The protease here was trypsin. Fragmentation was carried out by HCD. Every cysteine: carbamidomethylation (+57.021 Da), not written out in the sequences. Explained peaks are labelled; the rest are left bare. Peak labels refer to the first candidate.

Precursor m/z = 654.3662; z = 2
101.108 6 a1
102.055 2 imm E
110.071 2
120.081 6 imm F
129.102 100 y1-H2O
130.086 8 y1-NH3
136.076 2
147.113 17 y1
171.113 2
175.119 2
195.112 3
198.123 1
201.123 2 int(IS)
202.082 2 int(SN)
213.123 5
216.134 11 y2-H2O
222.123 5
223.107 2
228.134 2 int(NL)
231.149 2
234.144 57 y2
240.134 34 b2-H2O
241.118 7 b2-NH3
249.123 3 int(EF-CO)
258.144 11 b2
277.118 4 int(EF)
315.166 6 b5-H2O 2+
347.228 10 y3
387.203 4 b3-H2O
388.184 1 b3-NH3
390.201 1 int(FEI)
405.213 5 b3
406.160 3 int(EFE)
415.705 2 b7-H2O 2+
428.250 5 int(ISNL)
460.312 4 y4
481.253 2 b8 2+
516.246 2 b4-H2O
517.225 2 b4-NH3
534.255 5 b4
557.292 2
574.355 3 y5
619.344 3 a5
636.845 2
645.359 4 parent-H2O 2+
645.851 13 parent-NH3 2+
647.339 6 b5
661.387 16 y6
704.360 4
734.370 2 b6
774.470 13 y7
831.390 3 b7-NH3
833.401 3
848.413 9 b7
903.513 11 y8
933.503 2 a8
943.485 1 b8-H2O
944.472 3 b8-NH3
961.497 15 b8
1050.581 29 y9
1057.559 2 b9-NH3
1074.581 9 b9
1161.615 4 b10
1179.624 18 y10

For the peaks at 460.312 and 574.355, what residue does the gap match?
Spacing 114.043 -> asparagine (N), residue mass 114.043.

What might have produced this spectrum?
KEFEISNLISK
Chance of being right: 0.99

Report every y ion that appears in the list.
y1, y2, y3, y4, y5, y6, y7, y8, y9 and y10.